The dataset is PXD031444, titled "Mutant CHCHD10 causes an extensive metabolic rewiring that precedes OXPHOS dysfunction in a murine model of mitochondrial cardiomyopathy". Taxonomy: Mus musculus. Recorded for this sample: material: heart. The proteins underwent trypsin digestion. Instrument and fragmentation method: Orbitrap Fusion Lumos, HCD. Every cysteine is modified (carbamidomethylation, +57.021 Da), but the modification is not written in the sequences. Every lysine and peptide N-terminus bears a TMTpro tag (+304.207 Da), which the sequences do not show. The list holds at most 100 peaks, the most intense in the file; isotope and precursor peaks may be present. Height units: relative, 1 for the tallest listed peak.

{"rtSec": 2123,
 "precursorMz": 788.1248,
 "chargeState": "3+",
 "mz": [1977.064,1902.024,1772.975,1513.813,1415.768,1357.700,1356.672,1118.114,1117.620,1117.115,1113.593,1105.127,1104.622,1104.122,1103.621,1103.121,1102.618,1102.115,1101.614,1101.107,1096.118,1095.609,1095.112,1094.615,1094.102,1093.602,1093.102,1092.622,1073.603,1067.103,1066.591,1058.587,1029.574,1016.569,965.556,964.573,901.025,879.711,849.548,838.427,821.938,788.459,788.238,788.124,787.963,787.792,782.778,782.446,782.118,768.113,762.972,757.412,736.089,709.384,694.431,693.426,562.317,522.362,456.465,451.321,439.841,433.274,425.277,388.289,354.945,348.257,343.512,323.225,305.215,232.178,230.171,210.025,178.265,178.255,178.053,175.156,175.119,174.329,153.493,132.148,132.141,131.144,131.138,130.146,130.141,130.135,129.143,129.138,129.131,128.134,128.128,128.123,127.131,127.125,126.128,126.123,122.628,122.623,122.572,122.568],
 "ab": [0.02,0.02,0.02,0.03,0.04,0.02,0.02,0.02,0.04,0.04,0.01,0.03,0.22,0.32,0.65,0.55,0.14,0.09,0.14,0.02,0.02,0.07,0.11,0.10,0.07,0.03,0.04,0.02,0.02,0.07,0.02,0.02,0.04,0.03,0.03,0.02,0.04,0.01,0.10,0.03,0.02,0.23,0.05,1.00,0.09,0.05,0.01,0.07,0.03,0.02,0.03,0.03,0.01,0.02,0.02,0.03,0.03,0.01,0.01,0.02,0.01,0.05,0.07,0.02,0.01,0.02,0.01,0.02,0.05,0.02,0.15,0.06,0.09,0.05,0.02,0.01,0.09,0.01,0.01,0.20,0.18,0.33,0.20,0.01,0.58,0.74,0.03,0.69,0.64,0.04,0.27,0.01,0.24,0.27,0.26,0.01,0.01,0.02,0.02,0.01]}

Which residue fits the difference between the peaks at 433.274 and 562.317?
Gap of 129.043 observed, consistent with residue mass 129.043 for glutamate (E).

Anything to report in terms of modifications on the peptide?
No, nothing to report.

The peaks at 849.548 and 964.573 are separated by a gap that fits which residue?
A difference of 115.025 is observed; it matches aspartate (D), residue mass 115.027.

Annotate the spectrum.
y1 +R 175.12 | y4 +ELK 849.55 | y4++ 425.28 | y5 +D 964.57 | y6 +Q 1092.62 | y7++ +K 762.97 | y9++ +FE 901.03 | y10++ +E 965.56 | b1 +Q 433.27 | b2 +E 562.32 | b3 +F 709.38 | b4 +E 838.43 | b7 +KQD 1513.81 | b7++ 757.41 | b8++ +E 821.94 | prec-H2O+++ 782.12 | prec-NH3+++ 782.45 | prec+++ 788.12 | intact tag 305.22 | reporter ion 126.12 | reporter ion 126.13 | reporter ion 127.13 | reporter ion 127.13 | reporter ion 128.12 | reporter ion 128.13 | reporter ion 128.13 | reporter ion 129.13 | reporter ion 129.14 | reporter ion 129.14 | reporter ion 130.14 | reporter ion 130.14 | reporter ion 130.15 | reporter ion 131.14 | reporter ion 131.14 | reporter ion 132.14 | reporter ion 132.15 | prec-NH3+++ isotope 782.78 | prec+++ isotope 788.46

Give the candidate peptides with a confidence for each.
QEFEKQDELKR
P(correct): 0.99
Other candidates: none

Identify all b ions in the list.
b1, b2, b3, b4, b7 and b8.

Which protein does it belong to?
Cullin-associated NEDD8-dissociated protein 1 (Cand1, Q6ZQ38), residues 1164 to 1174.

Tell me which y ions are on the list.
y1, y4, y5, y6, y7, y9 and y10.

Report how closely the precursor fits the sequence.
Calculated m/z 788.1231 implies an error of +2.2 ppm.